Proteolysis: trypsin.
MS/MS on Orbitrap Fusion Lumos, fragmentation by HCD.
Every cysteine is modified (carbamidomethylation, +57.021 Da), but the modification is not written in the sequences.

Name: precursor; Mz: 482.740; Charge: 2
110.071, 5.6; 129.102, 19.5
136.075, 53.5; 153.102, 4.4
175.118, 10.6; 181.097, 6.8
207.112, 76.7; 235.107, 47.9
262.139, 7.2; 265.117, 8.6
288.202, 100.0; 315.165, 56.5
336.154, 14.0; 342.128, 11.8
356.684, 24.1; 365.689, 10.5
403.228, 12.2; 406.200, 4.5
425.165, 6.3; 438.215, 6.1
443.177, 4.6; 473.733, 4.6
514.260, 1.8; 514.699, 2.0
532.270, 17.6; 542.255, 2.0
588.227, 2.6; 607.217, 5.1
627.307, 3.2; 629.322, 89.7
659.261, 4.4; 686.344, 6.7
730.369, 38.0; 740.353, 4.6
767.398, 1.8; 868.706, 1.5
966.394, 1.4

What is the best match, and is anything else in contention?
AYTPEDIR [0.99]

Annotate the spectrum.
Imm-Y at 136.075 | y1+ at 175.118 | a2+ at 207.112 | b2+ at 235.107 | int(YT) at 265.117 | y2+ at 288.202 | y5++ at 315.165 | b3+ at 336.154 | int(PED) at 342.128 | y6-H2O++ at 356.684 | y6++ at 365.689 | y3+ at 403.228 | y7-H2O++ at 438.215 | int(TPED) at 443.177 | precursor-H2O++ at 473.733 | y4-H2O+ at 514.260 | y4+ at 532.270 | y5+ at 629.322 | b6-H2O+ at 659.261 | y6+ at 730.369